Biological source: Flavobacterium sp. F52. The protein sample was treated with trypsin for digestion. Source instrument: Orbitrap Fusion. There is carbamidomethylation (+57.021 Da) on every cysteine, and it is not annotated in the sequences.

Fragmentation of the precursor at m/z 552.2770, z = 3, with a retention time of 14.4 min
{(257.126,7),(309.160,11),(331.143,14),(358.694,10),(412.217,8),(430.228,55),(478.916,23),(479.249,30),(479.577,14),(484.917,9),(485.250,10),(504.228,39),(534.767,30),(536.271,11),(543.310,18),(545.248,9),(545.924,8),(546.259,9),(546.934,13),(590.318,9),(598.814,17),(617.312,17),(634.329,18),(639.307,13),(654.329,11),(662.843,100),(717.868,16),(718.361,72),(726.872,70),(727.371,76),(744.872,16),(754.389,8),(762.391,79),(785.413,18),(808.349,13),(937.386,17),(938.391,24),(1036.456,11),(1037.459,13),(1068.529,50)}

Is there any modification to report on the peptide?
No, nothing to report.

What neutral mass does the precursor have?
Subtract 1.00728 from the m/z and multiply the result by 3: 1653.809 Da.

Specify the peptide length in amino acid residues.
It has 17 residues.

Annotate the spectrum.
430.228 = y4; 543.310 = y5 +L; 785.413 = y8 +GGQ; 1068.529 = y11 +PGE; 534.767 = y11++; 598.814 = y12++ +K; 634.329 = y13++ +A; 662.843 = y14++ +G; 726.872 = y15++ +Q; 484.917 = y15+++; 762.391 = y16++ +A; 331.143 = b3 +MAQ; 412.217 = y4-H2O; 654.329 = y14-NH3++; 717.868 = y15-H2O++; 718.361 = y15-NH3++; 485.250 = y15+++ isotope; 727.371 = y15++ isotope

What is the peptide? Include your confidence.
MAQGAKPGEGGQLPGEK (prob. 99%)